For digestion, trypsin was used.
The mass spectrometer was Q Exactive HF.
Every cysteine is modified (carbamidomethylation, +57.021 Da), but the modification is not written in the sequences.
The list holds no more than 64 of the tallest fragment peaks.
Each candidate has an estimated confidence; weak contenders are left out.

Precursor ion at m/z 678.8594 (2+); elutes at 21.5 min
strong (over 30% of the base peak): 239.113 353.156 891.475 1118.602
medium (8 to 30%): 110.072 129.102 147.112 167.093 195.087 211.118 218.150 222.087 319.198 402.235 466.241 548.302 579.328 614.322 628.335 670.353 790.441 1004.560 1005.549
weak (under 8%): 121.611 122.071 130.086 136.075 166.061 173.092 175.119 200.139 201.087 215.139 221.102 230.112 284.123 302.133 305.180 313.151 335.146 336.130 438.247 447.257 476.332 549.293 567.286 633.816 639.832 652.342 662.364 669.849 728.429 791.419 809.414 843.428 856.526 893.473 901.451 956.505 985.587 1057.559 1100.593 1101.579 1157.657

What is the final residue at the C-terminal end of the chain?
K, that is, lysine.

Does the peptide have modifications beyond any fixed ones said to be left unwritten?
Nope.

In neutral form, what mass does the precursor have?
Computed: 1355.704 Da. Method: (m/z − 1.00728) × 2.

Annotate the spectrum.
147.112 is y1 +K | 218.150 is y2 +A | 319.198 is y3 +T | 447.257 is y4 +Q | 548.302 is y5 +T | 891.475 is y8 +TLE | 1004.560 is y9 +I | 1118.602 is y10 +N | 628.335 is y11^2 +H | 239.113 is b2 +TH | 353.156 is b3 +N | 466.241 is b4 +I | 567.286 is b5 +T | 809.414 is b7 +LE | 129.102 is y1-18 | 130.086 is y1-17 | 200.139 is y2-18 | 1100.593 is y10-18 | 1101.579 is y10-17 | 221.102 is b2-18 | 335.146 is b3-18 | 336.130 is b3-17 | 662.364 is b6-18 | 211.118 is a2 | 438.247 is a4 | 669.849 is p-18^2 | 670.353 is p-17^2 | 173.092 is int TA | 215.139 is int IT | 230.112 is int TQ | 110.072 is immonium H

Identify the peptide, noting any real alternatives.
THNITLETQTAK - near certain